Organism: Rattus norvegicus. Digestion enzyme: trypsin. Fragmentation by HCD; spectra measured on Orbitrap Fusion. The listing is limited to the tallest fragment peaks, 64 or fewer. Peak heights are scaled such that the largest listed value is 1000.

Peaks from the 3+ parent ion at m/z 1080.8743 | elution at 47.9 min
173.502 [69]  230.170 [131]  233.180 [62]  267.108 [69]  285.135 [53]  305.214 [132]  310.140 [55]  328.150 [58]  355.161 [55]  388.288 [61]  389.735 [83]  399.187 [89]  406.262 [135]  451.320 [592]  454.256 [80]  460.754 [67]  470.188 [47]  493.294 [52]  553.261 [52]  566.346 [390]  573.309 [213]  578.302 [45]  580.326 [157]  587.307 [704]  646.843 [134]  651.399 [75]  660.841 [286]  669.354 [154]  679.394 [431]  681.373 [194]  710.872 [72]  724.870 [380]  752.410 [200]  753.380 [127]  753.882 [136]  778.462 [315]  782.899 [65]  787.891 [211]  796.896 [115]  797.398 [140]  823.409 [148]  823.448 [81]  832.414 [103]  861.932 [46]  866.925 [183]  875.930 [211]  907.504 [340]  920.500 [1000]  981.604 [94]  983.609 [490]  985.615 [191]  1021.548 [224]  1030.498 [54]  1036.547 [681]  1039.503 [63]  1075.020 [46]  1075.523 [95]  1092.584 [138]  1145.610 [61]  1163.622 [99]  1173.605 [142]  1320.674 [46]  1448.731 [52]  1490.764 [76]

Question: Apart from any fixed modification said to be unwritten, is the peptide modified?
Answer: Yes. To be listed: a TMTpro tag on the N-terminus and a TMTpro tag on K26.

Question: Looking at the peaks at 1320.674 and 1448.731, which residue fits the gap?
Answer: The separation is 128.057, consistent with glutamine (Q) at residue mass 128.059.

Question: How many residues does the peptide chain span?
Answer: 26 residues.

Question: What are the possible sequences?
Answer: [TMTpro]-TSSVVEEHFQGSASPTEAATPAADDK[TMTpro] 0.99

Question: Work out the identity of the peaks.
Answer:
mz,ion
267.108,int EH
285.135,int HF
305.214,tag ion
310.140,int PTE-H2O
328.150,int PTE
355.161,int PAAD
399.187,int PTEA
406.262,b1
451.320,y1
460.754,y6^2
470.188,int PAADD
493.294,b2
566.346,y2
573.309,y9-H2O^2
578.302,b8-H2O^2
580.326,b3
587.307,b8^2
651.399,a4
660.841,b9^2
679.394,b4
681.373,y3
724.870,b10^2
752.410,y4
753.380,b11^2
753.882,b11^2 13C
778.462,b5
787.891,b12-H2O^2
796.896,b12^2
797.398,b12^2 13C
823.409,b13-H2O^2
823.448,y5
832.414,b13^2
866.925,b14-H2O^2
875.930,b14^2
907.504,b6
920.500,y6
1021.548,y7
1030.498,b17-H2O^2
1036.547,b7
1039.503,b17^2
1075.020,b18^2
1075.523,b18^2 13C
1092.584,y8
1145.610,y9-H2O
1163.622,y9
1173.605,b8
1320.674,b9
1448.731,b10
1490.764,y12